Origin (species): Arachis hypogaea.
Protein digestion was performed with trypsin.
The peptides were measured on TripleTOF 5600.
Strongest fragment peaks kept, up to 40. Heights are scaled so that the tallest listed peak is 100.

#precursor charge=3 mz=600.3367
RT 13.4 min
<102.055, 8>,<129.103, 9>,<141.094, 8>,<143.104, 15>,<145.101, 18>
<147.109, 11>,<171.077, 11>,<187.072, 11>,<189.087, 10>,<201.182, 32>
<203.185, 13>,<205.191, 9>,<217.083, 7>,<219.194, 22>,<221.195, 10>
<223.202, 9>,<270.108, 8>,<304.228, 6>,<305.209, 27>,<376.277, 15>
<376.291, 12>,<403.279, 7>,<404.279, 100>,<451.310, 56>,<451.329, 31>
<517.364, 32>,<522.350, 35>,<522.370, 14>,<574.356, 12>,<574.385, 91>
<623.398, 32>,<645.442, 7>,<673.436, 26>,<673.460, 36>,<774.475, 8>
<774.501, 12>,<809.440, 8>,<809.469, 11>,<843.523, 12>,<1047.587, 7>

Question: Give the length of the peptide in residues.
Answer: 12 amino acid residues.

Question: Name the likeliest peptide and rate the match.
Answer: [iTRAQ8plex]-VIGVTSEGETAK[iTRAQ8plex]
Match confidence: confident, 99%

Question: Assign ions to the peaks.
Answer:
immonium E: 102.055
internal TS-H2O: 171.077
internal EG: 187.072
internal TS: 189.087
internal SE: 217.083
whole tag: 305.209
a1: 376.291
b1: 404.279
y1: 451.310
b2: 517.364
y2: 522.350
b3: 574.385
y3: 623.398
b4: 673.460
b5: 774.501
y5: 809.469
b6-H2O: 843.523
b8: 1047.587

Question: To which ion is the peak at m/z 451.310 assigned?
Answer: m/z 451.310 corresponds to y1, i.e. the last residue (K), charge 1+.

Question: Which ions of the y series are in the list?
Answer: y1, y2, y3 and y5.

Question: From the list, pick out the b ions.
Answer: b1, b2, b3, b4, b5 and b8.

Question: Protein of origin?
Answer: Guanosine nucleotide diphosphate dissociation inhibitor (Ahy_A03g010704, A0A445DN92), residues 279 to 290 (other genes whose proteins hold it: 1).